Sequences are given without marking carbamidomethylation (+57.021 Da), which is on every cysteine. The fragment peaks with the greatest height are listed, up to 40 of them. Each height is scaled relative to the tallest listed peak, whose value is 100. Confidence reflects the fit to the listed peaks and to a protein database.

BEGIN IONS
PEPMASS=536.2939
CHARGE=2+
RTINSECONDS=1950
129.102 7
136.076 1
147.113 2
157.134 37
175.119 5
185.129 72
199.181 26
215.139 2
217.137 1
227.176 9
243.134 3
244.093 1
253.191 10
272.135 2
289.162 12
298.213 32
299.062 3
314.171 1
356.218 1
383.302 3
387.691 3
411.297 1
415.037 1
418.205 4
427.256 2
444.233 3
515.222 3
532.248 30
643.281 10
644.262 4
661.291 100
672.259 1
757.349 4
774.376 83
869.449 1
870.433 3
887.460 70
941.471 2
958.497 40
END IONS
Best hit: IALIENENR (0.99)
Monoisotopic mass: 1070.5720 Da
Backbone bonds with an ion: 8 of 8
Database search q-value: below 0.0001
Explained peaks: 157.134: a2; 175.119: y1; 185.129: b2; 199.181: int. LI-28; 215.139: int. IE-28; 227.176: int. LI; 243.134: int. IE; 244.093: int. EN; 272.135: y2-17; 289.162: y2; 298.213: b3; 356.218: int. LIE; 383.302: a4; 387.691: y6^2; 411.297: b4; 418.205: y3; 427.256: int. ALIE; 444.233: y7^2; 515.222: y4-17; 532.248: y4; 643.281: y5-18; 644.262: y5-17; 661.291: y5; 757.349: y6-17; 774.376: y6; 869.449: y7-18; 870.433: y7-17; 887.460: y7; 941.471: y8-17; 958.497: y8

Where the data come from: Organisms in this study: Sulfurospirillum multivorans and Sulfurospirillum cavolei NBRC 109482. Conditions of this sample: material: cells; extract: crude extract, short SDS gel cleanup. The peptides result from digestion with trypsin. Instrument = Orbitrap Fusion; fragmentation = HCD.